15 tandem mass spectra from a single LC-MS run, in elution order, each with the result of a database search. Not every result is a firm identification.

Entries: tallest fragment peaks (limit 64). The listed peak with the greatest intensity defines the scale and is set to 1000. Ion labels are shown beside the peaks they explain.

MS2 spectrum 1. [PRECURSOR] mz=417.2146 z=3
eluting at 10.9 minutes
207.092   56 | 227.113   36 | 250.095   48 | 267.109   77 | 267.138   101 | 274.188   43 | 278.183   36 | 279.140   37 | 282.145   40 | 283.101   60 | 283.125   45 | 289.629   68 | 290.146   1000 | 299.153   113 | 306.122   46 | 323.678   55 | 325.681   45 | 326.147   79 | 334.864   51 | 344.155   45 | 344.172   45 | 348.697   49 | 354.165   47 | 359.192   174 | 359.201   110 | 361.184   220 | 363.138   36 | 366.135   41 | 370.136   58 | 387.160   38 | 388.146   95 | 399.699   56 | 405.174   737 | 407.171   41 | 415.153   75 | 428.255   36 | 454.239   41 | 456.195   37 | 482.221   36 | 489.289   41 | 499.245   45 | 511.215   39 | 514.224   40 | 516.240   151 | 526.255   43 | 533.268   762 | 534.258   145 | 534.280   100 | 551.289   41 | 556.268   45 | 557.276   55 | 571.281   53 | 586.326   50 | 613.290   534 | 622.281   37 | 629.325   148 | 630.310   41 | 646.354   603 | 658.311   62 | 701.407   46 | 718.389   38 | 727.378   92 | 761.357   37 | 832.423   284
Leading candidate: not identified

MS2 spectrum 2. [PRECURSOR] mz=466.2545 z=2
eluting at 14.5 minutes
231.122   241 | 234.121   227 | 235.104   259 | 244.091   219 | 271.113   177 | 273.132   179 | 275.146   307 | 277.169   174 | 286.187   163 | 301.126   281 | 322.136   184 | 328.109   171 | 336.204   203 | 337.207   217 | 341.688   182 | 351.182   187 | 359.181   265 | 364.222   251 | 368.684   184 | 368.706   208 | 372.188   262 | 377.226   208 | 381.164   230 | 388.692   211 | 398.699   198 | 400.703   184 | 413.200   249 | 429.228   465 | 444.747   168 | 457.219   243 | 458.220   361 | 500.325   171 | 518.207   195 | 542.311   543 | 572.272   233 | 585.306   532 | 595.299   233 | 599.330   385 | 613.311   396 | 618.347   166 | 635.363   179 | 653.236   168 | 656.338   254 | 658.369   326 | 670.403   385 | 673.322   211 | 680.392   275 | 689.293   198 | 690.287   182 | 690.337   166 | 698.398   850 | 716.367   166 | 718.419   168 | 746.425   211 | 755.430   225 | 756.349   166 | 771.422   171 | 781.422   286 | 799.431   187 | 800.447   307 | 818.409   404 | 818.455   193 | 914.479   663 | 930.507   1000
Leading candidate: unidentified

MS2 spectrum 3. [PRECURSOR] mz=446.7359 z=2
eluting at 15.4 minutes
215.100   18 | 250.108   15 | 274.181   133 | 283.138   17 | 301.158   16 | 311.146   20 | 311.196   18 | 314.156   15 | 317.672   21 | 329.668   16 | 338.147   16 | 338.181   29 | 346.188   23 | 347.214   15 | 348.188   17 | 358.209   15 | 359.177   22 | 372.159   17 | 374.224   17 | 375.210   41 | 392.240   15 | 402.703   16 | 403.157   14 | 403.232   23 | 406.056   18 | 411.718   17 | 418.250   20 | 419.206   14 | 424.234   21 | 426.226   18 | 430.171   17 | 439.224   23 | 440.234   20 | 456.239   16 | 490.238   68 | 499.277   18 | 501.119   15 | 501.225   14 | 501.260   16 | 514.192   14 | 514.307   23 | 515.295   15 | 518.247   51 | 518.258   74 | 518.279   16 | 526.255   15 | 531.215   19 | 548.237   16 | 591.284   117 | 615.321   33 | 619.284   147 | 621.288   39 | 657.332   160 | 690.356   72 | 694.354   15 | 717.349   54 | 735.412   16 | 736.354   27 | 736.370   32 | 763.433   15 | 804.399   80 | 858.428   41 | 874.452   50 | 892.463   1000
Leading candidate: no peptide assigned

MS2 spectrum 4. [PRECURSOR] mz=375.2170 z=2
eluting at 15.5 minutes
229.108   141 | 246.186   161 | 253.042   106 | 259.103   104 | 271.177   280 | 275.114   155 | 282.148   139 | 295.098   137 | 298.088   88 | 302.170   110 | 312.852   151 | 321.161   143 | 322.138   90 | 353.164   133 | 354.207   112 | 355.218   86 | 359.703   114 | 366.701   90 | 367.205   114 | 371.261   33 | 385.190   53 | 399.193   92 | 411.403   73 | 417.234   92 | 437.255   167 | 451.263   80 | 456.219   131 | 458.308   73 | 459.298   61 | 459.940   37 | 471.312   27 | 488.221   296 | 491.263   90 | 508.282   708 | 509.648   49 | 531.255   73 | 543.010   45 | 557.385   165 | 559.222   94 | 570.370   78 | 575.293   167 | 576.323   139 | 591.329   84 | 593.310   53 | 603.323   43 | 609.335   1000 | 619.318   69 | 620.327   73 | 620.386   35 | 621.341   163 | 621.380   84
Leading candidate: no confident match

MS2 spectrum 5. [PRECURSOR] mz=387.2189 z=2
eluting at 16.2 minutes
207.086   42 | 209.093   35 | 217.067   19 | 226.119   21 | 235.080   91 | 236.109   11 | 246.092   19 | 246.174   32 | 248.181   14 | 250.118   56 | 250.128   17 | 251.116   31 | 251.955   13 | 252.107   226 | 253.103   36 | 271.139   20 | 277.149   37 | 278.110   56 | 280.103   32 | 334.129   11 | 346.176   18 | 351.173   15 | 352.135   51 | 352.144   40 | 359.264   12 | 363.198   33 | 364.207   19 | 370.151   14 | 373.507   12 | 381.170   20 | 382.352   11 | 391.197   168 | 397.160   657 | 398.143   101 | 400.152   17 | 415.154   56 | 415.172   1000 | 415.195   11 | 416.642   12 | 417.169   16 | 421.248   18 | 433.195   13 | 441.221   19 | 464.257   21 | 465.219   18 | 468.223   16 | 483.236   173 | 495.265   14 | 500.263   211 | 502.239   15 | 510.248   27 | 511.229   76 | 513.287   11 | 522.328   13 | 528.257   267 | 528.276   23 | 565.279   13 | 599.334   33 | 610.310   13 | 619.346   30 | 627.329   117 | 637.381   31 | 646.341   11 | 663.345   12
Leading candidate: none found

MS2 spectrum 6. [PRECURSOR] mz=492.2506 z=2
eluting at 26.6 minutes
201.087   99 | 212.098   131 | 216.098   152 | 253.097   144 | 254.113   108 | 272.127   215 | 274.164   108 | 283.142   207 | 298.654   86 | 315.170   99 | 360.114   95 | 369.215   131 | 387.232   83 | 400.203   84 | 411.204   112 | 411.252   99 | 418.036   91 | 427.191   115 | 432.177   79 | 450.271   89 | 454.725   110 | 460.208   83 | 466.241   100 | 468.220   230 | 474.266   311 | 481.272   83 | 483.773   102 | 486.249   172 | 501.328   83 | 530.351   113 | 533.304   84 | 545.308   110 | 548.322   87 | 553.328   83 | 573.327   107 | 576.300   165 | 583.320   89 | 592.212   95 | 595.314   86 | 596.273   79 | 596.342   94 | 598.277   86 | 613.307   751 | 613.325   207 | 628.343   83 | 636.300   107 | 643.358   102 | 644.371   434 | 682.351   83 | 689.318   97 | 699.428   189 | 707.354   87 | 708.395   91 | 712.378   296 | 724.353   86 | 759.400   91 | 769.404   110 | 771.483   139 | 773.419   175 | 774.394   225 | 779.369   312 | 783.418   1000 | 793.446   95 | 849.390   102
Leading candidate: unassigned

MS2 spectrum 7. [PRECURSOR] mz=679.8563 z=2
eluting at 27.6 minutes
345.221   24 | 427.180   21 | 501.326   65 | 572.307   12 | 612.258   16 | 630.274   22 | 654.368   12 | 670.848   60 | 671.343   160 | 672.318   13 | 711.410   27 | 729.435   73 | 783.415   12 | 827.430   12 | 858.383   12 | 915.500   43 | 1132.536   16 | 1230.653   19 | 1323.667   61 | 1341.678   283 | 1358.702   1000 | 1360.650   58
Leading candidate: unidentified

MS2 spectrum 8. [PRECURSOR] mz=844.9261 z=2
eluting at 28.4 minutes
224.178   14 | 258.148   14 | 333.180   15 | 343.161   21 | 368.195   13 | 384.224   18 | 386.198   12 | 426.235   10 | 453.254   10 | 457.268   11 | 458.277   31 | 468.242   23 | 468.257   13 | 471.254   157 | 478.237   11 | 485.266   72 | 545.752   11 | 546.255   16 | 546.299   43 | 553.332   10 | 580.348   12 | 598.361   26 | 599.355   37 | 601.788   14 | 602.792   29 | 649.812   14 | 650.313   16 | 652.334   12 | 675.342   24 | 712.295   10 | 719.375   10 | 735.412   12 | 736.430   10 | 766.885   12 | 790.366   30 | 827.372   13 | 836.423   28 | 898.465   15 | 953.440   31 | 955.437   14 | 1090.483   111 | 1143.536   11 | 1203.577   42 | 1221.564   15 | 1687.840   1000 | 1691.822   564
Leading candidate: unassigned
Some peaks fit a peptide that may have been co-isolated: GVTQVIHYDEGVGTGR (2+), giving y6 546.299, y7 675.342, b7 735.412, y8 790.366, y11 1203.577

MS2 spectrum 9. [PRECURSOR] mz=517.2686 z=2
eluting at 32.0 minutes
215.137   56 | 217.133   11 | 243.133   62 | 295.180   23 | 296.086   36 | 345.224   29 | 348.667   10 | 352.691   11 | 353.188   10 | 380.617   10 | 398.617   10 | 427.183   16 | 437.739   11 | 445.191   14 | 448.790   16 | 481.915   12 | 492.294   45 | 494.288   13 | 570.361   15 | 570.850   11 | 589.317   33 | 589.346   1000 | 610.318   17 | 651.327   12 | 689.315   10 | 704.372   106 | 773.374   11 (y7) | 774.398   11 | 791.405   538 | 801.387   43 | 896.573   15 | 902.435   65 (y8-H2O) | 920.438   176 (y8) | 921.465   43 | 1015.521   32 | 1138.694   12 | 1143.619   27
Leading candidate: LFPSDPTTR 0.45; or LFYVSGGYK 0.10; or something else 0.45

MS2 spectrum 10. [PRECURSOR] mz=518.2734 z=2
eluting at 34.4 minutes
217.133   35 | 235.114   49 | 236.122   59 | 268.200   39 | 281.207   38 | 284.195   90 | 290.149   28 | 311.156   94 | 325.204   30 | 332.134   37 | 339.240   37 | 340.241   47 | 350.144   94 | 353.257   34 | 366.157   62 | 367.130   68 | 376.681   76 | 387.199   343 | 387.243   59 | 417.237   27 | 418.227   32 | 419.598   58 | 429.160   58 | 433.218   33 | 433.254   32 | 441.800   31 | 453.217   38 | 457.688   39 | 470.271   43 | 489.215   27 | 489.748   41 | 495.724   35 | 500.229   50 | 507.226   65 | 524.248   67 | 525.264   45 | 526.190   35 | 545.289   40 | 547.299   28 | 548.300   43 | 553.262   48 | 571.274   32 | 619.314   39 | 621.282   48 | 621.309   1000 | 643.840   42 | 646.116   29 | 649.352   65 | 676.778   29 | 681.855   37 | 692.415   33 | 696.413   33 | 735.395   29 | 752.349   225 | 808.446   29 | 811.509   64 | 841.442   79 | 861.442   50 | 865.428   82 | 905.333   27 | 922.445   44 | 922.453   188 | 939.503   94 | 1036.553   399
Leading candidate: no peptide assigned

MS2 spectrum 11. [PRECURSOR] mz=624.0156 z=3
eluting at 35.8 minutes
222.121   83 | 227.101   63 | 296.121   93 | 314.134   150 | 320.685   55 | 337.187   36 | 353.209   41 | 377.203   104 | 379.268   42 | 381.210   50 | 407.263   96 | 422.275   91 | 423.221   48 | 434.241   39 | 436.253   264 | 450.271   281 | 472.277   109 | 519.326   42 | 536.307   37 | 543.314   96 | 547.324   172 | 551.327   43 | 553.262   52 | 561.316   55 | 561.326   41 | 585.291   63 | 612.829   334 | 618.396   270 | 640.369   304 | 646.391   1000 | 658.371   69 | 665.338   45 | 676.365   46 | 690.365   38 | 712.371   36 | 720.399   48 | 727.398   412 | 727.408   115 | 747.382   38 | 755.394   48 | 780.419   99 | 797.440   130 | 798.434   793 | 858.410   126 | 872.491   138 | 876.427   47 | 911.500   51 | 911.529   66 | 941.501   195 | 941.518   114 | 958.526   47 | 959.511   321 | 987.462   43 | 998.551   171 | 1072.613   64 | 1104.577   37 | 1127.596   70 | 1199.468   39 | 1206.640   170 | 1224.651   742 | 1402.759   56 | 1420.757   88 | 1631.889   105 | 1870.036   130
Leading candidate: no reliable match

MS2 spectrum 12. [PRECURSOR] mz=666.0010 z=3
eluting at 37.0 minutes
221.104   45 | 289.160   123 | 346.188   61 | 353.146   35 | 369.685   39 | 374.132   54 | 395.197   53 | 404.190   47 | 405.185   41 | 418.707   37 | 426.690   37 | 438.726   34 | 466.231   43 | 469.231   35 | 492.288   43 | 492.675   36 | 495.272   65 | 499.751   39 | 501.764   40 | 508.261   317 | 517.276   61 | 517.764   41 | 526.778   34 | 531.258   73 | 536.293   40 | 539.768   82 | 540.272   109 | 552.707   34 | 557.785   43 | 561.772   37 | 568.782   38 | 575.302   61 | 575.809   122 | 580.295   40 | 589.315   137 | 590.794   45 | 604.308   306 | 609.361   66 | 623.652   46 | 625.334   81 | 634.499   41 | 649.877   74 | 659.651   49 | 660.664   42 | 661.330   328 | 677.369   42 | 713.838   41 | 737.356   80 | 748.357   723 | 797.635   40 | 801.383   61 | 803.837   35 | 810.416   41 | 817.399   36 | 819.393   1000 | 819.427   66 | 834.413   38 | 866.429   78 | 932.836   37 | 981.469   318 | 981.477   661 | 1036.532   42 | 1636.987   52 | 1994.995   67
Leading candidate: unknown

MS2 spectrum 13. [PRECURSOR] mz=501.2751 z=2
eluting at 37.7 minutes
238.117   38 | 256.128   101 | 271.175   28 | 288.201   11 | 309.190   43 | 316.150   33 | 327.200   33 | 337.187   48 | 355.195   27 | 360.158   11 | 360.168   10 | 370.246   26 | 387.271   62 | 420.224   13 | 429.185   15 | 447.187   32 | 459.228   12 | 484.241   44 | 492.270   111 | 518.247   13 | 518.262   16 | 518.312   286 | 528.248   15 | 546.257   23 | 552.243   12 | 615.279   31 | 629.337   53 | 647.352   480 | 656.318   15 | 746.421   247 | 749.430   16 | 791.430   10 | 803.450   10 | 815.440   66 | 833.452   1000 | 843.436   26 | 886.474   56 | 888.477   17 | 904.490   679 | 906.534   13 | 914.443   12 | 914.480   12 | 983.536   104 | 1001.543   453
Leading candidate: no confident match

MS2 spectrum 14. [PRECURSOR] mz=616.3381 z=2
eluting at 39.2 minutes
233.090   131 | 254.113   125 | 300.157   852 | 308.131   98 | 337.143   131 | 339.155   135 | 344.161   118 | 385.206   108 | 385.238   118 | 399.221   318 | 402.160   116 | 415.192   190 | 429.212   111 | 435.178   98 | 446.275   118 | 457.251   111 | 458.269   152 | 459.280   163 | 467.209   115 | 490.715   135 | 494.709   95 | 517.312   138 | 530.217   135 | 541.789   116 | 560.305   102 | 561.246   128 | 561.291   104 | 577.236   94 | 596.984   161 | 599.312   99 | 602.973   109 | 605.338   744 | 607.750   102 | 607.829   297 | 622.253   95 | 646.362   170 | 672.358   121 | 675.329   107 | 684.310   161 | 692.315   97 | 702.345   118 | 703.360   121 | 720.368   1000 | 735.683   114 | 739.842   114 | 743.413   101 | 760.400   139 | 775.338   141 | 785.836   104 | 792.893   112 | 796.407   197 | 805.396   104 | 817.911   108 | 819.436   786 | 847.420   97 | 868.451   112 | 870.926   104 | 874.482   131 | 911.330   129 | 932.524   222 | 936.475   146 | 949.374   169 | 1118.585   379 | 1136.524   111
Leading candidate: no confident match

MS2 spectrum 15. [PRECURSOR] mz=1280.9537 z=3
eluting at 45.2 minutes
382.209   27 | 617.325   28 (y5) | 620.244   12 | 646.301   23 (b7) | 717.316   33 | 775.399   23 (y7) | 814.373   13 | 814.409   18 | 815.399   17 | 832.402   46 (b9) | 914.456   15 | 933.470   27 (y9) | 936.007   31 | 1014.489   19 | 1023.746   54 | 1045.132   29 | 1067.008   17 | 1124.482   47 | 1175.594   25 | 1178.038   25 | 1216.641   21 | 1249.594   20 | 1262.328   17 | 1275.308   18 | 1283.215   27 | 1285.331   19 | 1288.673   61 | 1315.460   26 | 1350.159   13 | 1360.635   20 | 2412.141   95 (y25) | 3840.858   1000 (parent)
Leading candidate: SALESSASVLAQADVGASGIHPSVIADAMGDSASAEALER 0.60; or something else 0.40

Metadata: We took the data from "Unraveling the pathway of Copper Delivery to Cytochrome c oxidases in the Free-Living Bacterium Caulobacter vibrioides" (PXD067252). Species: Caulobacter vibrioides NA1000. Sample details: strain: NA1000; material: whole cells. The sample was digested using trypsin. For these measurements the instrument was timsTOF Pro.